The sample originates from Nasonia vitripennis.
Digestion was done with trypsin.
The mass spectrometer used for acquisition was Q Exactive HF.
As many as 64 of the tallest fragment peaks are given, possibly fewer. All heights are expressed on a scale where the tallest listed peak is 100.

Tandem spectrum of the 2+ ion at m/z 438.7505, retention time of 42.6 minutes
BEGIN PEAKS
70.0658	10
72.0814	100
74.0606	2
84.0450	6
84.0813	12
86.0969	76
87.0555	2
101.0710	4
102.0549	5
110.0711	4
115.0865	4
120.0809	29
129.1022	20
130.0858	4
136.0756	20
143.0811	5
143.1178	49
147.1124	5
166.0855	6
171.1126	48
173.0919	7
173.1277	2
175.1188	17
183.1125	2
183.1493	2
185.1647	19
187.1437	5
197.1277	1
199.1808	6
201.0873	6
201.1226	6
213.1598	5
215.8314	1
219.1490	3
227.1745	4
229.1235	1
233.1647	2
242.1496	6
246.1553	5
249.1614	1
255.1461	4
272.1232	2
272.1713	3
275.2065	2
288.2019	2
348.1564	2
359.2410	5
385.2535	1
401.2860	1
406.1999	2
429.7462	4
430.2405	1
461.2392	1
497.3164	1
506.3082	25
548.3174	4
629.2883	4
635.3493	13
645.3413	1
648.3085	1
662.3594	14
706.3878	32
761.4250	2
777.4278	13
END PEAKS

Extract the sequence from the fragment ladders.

A neutral mass of 875.486 Da follows from the precursor at m/z 438.7505 with charge 2+.

Reading the y ions from the C-terminus, with water plus a proton (19.018) as the start:
y1 175.1188: +156.1010 = R
y2 246.1553: +71.0365 = A
y3 359.2410: +113.0857 = L/I
y4 506.3082: +147.0672 = F
y5 635.3493: +129.0411 = E
y6 706.3878: +71.0385 = A
y7 777.4278: +71.0400 = A
From the last y ion to the intact peptide (MH+): 99.07 = V

The b ladder begins at 1.007 (a proton) and is read from the N-terminus:
b2 171.1126: +170.1053 = maybe A + V, or G + L/I; order not shown
b3 242.1496: +71.0370 = A

Sequence matched: VAAEFLAR (theoretical mass 875.487 Da). Telling L from I takes more than these masses.

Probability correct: 99%
Peaks accounted for: {"175.1188": "y1", "246.1553": "y2", "359.2410": "y3", "506.3082": "y4", "635.3493": "y5", "706.3878": "y6", "777.4278": "y7", "171.1126": "b2", "242.1496": "b3", "143.1178": "a2", "429.7462": "precursor-H2O 2+", "430.2405": "precursor-NH3 2+", "115.0865": "int. AA-CO", "143.0811": "int. AA", "173.0919": "int. AE-CO", "201.0873": "int. AE", "272.1232": "int. AAE", "348.1564": "int. AEF", "461.2392": "int. AEFL", "72.0814": "imm(V)", "84.0450": "imm(E-H2O)", "86.0969": "imm(L/I)", "102.0549": "imm(E)", "120.0809": "imm(F)"}